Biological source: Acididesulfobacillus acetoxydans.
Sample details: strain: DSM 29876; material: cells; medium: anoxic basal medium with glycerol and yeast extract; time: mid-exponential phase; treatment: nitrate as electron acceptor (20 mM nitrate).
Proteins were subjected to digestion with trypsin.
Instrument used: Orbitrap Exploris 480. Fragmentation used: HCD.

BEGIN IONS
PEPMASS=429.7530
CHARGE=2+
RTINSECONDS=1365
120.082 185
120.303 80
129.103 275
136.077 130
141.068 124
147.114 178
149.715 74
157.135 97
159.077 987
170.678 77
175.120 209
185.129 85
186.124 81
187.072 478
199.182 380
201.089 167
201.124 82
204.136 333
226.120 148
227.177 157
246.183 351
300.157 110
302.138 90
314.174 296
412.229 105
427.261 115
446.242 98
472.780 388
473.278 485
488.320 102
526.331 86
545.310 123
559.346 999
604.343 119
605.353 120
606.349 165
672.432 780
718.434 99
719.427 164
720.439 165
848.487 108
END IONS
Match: DALAEIVK
Estimated confidence: 90%
Intensity explained: 51%
Cleavages seen: 4 of 7
Protein match: Amidohydrolase family (DEACI_0287, A0A8S0Y4I6)
Organism: Acididesulfobacillus acetoxydans
Peak assignments: 147.11: y1 +K; 246.18: y2 +V; 559.35: y5 +AEI; 672.43: y6 +L; 187.07: b2 +DA; 300.16: b3 +L; 129.10: y1-H2O; 159.08: a2; 157.14: int AL-CO; 185.13: int AL; 201.09: int AE; 314.17: int LAE